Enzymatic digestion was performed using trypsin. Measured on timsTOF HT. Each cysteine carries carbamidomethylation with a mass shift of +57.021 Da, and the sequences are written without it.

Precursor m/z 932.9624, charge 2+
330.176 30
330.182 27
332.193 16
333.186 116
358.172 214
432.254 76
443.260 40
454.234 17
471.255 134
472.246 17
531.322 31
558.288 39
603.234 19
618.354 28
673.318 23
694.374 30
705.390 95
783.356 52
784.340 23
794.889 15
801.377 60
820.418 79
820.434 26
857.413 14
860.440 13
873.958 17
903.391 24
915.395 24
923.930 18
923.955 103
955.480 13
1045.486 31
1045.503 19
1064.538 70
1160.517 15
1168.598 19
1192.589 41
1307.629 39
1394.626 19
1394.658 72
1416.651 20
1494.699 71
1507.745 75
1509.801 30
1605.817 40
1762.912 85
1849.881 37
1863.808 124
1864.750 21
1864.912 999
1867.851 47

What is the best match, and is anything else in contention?
SGNVISDQMLDSSVVSAR
Confidence: firm, 99%

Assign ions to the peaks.
330.176 = a(4), 333.186 = y(3), 358.172 = b(4), 432.254 = y(4), 443.260 = a(5), 454.234 = b(5)-NH3, 471.255 = b(5), 531.322 = y(5), 558.288 = b(6), 618.354 = y(6), 673.318 = b(7), 705.390 = y(7), 783.356 = b(8)-H2O, 784.340 = b(8)-NH3, 794.889 = y(15)-H2O(2+), 801.377 = b(8), 820.418 = y(8), 915.395 = b(9)-NH3, 923.955 = precursor-H2O(2+), 1045.503 = b(10), 1064.538 = y(10), 1160.517 = b(11), 1192.589 = y(11), 1307.629 = y(12), 1394.658 = y(13), 1416.651 = b(14)-NH3, 1507.745 = y(14), 1864.912 = precursor